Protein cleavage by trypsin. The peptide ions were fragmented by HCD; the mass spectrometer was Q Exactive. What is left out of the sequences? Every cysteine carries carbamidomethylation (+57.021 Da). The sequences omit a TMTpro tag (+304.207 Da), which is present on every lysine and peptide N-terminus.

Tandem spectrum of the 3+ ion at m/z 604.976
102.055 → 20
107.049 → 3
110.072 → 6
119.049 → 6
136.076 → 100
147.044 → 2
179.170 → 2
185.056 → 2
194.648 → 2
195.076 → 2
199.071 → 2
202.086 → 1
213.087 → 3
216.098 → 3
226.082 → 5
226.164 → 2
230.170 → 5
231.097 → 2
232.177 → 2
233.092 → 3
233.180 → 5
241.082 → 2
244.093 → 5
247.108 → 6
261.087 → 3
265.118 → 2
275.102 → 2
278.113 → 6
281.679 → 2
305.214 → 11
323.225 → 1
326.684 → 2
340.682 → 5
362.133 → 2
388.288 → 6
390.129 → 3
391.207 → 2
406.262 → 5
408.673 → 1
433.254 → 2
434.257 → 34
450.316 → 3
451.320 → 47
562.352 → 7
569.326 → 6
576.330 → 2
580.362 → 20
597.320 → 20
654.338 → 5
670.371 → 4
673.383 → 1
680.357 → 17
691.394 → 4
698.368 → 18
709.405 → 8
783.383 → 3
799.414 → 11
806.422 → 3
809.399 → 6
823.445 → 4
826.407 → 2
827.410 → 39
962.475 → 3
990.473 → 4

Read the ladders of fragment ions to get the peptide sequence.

The precursor at m/z 604.976 with charge 3+ has a neutral mass of 1811.906 Da.

y ladder, read from the C-terminal end, beginning with water plus a proton (19.018):
y1 451.320: +432.302 = K(+304.21)
y2 580.362: +129.042 = E
y3 709.405: +129.043 = E
y4 823.445: +114.040 = N
How far from the last y ion to MH+? 989.47 = residues not identified by this step

b ladder from the N-terminus, baseline proton = 1.007:
b1 434.257: +433.250 = E with the terminal +304.21
b2 597.320: +163.063 = Y
b3 698.368: +101.048 = T
b4 827.410: +129.042 = E
b5 990.473: +163.063 = Y

Result: EYTEYNEEK, 1811.907 Da (calculated).

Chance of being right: 99%
What each peak is: 102.055 [Imm-E], 136.076 [Imm-Y], 213.087 [internal TE-18], 216.098 [internal NE-28], 226.082 [internal NE-18], 226.164 [y1^2+], 231.097 [internal TE], 244.093 [internal NE], 247.108 [internal YT-18], 265.118 [internal YT], 278.113 [internal YN], 281.679 [y2-18^2+], 305.214 [intact tag], 406.262 [a1], 434.257 [b1], 451.320 [y1], 562.352 [y2-18], 569.326 [a2], 580.362 [y2], 597.320 [b2], 670.371 [a3], 680.357 [b3-18], 691.394 [y3-18], 698.368 [b3], 709.405 [y3], 799.414 [a4], 806.422 [y4-17], 809.399 [b4-18], 823.445 [y4], 827.410 [b4], 962.475 [a5], 990.473 [b5]